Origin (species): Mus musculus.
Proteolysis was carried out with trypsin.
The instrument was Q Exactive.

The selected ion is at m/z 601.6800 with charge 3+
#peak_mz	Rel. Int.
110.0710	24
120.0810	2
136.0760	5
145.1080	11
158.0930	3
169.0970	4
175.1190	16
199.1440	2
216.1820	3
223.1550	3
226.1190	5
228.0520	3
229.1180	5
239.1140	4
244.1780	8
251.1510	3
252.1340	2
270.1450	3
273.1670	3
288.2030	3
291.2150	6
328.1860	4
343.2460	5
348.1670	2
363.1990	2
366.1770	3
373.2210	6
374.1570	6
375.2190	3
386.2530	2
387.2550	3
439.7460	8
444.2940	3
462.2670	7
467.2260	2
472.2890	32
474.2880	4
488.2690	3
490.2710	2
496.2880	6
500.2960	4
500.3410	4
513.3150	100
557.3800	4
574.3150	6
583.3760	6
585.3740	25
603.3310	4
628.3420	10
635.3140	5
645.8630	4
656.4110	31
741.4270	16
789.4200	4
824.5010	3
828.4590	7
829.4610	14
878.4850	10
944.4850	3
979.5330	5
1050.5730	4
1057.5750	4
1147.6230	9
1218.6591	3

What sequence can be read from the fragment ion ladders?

Since the precursor at m/z 601.6800 has charge 3+, its neutral mass is 1802.018 Da.

With water plus a proton (19.018) as the starting point, the y ladder from the C-terminus reads:
y1 175.1190: +156.1012 = R
y2 288.2030: +113.0840 = L/I
y4 513.3150: +225.1120 = a gap that may be P + Q (this step gives no order)
y5 628.3420: +115.0270 = D
y6 741.4270: +113.0850 = L/I
y7 878.4850: +137.0580 = H
y8 979.5330: +101.0480 = T
y9 1050.5730: +71.0400 = A
y10 1147.6230: +97.0500 = P
y11 1218.6591: +71.0361 = A
Gap from the last y ion to MH+: 584.37 = an unread stretch

b series | from N-terminus | start H+ (1.007):
b1 244.1780: +243.1707 = V with the terminal +144.10
b2 343.2460: +99.0680 = V
b3 472.2890: +129.0430 = E
b4 585.3740: +113.0850 = L/I
b5 656.4110: +71.0370 = A
b7 824.5010: +168.0900 = a gap that may be A + P (this step gives no order)

Reading, N- to C-terminus: [+144.1021]-VVELAPATHLD[gap 225.1120]LR (unresolved stretches are given as masses). L = Leu or Ile.

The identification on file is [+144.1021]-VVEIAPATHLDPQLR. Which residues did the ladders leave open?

PQ accounts for the 225.1120 gap (calc. 225.111).
Calculated mass 1802.017 Da; observed 1802.018 Da.

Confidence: firm, 99%
Fragment assignments: 110.0710 [imm. H]; 145.1080 [intact tag]; 158.0930 [y1-NH3]; 169.0970 [internal AP]; 175.1190 [y1]; 216.1820 [a1]; 223.1550 [internal HL-CO]; 226.1190 [internal PQ]; 229.1180 [internal VE]; 239.1140 [internal TH]; 244.1780 [b1]; 251.1510 [internal HL]; 252.1340 [internal PAT-H2O]; 270.1450 [internal PAT]; 288.2030 [y2]; 343.2460 [b2]; 366.1770 [internal HLD]; 439.7460 [y7 2+]; 444.2940 [a3]; 467.2260 [internal THLD]; 472.2890 [b3]; 490.2710 [y8 2+]; 496.2880 [y4-NH3]; 513.3150 [y4]; 557.3800 [a4]; 574.3150 [y10 2+]; 585.3740 [b4]; 628.3420 [y5]; 635.3140 [internal PATHLD]; 645.8630 [b11 2+]; 656.4110 [b5]; 741.4270 [y6]; 824.5010 [b7]; 878.4850 [y7]; 979.5330 [y8]; 1050.5730 [y9]; 1147.6230 [y10]; 1218.6591 [y11]